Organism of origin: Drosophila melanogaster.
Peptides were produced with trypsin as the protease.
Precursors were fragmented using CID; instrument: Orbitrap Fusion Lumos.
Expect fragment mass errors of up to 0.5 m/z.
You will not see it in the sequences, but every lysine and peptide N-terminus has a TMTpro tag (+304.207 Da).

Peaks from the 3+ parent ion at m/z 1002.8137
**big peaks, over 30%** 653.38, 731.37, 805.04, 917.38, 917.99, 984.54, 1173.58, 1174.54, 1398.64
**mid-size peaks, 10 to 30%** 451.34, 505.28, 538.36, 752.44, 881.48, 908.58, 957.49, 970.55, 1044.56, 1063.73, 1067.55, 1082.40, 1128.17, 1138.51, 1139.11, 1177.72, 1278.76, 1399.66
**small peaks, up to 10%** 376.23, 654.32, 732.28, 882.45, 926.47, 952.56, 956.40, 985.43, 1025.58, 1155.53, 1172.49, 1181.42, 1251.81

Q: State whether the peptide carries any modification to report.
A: No, none to report.

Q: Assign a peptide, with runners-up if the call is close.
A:
* AEPEPESEPQPDEEADAEVDSK (confidence 0.99)

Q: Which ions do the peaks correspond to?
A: 376.23 = b1+, 451.34 = y1+, 505.28 = b2+, 538.36 = y2+, 653.38 = y3+, 654.32 = y3+ isotope, 731.37 = b4+, 732.28 = b4+ isotope, 752.44 = y4+, 805.04 = y12++, 881.48 = y5+, 882.45 = y5+ isotope, 908.58 = y14-H2O++, 917.38 = y14++, 952.56 = y6+, 957.49 = b6+, 970.55 = b15++, 1025.58 = y16++, 1044.56 = b7+, 1063.73 = b17++, 1067.55 = y7+, 1128.17 = b18++, 1138.51 = y8+ or y18++, 1155.53 = b8-H2O+, 1173.58 = b8+, 1174.54 = b8+ isotope, 1177.72 = b19++, 1251.81 = y20++, 1278.76 = b21++, 1398.64 = b10+, 1399.66 = b10+ isotope

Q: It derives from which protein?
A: ATP-binding cassette sub-family F member 1 (Dmel\CG1703, Q9VYW4), residues 262 to 283 (shared; other genes: 1).

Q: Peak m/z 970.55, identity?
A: m/z 970.55 represents b15++, namely the first 15 residues (AEPEPESEPQPDEEA), charge 2+.